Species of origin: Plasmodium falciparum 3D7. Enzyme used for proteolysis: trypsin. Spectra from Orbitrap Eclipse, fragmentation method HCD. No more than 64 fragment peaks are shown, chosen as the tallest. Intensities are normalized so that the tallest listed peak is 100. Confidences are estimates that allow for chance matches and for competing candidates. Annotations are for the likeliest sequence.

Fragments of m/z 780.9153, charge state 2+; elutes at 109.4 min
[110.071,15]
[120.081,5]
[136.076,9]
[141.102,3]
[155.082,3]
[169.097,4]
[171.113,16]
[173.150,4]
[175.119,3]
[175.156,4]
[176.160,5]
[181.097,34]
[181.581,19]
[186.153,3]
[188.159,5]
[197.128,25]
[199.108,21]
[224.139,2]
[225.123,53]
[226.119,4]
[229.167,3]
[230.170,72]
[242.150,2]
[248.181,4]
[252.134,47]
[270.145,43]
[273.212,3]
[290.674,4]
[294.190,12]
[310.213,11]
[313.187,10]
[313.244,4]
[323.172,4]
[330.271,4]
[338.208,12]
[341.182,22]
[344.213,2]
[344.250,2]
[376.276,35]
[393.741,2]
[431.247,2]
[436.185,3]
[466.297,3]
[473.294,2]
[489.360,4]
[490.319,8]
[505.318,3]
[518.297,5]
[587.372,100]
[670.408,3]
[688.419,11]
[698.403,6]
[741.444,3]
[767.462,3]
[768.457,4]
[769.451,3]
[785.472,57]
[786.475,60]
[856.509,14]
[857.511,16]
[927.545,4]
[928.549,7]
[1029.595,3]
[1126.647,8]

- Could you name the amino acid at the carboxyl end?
  K, that is, lysine.

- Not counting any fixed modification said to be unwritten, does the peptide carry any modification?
  Yes, specifically acetylation on the N-terminus, phosphorylation on S1 and a TMT 6/10/11-plex tag on K12.

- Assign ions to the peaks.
  376.276 → y1 +K[TMT6plex]
490.319 → y2 +N
587.372 → y3 +P
688.419 → y4 +T
785.472 → y5 +P
856.509 → y6 +A
927.545 → y7 +A
436.185 → b3 +[Acetyl]-S[Phospho]LL
473.294 → y2-NH3
670.408 → y4-H2O
767.462 → y5-H2O
225.123 → b2-H3PO4
338.208 → b3-H3PO4
252.134 → int(PTA-H2O)
270.145 → int(PTA)
341.182 → int(PTAA)
230.170 → whole tag

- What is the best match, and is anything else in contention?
  [Acetyl]-S[Phospho]LLPTAAPTPNK[TMT6plex]
Confidence in the match: confident

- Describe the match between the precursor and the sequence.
  We calculate m/z 780.9154, so the error is -0.2 ppm.

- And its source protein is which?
  U6 snRNA-associated Sm-like protein LSm7, putative (PF3D7_1209200, Q8I5V6), residues 2 to 13.

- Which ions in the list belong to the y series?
  y1, y2, y3, y4, y5, y6 and y7.